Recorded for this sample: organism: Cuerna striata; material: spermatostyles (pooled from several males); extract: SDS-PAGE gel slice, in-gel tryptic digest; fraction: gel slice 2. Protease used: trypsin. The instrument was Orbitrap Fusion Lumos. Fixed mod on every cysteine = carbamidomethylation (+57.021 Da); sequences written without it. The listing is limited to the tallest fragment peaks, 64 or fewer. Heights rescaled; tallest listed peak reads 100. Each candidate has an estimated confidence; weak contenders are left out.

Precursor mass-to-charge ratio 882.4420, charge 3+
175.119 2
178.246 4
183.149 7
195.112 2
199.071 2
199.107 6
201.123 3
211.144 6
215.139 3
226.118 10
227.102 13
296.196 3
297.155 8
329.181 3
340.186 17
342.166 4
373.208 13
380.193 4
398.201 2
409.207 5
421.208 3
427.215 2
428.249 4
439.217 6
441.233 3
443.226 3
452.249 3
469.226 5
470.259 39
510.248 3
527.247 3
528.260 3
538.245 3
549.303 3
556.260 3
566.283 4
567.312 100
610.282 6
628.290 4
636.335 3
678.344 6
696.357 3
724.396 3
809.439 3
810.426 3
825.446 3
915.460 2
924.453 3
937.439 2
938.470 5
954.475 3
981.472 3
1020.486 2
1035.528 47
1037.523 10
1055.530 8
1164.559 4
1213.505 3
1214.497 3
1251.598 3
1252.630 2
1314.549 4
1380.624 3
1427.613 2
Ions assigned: -
Sequence: unidentified
Observed mass: 2644.304 Da